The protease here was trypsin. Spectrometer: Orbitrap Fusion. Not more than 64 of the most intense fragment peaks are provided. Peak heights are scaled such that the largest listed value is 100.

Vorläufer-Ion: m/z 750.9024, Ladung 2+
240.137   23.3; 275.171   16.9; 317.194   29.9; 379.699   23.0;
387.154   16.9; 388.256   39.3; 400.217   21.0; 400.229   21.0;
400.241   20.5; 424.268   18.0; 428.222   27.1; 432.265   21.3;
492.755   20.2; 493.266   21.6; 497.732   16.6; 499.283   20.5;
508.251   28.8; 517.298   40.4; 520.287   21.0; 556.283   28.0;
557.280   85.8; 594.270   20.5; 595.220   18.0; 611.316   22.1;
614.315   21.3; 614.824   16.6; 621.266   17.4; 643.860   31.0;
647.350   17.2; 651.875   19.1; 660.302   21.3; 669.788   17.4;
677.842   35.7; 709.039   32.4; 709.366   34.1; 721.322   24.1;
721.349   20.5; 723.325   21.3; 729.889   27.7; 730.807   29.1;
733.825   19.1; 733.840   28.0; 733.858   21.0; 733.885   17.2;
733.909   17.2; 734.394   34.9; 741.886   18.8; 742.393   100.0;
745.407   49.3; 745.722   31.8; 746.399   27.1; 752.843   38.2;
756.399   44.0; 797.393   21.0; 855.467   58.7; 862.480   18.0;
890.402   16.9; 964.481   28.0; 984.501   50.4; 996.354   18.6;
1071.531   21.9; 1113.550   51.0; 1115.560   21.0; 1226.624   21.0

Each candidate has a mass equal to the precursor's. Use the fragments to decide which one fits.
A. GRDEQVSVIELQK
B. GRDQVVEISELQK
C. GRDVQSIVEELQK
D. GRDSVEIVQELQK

Option C.

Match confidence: 0.99
Marked peaks: 275.171 (y2); 388.256 (y3); 400.229 (a4); 428.222 (b4); 492.755 (b9^2+); 499.283 (y4-H2O); 517.298 (y4); 556.283 (b5); 557.280 (b10^2+); 677.842 (b12^2+); 741.886 (prec-H2O^2+); 742.393 (prec-NH3^2+); 745.407 (y6); 756.399 (b7); 855.467 (b8); 984.501 (b9); 1113.550 (b10); 1226.624 (b11)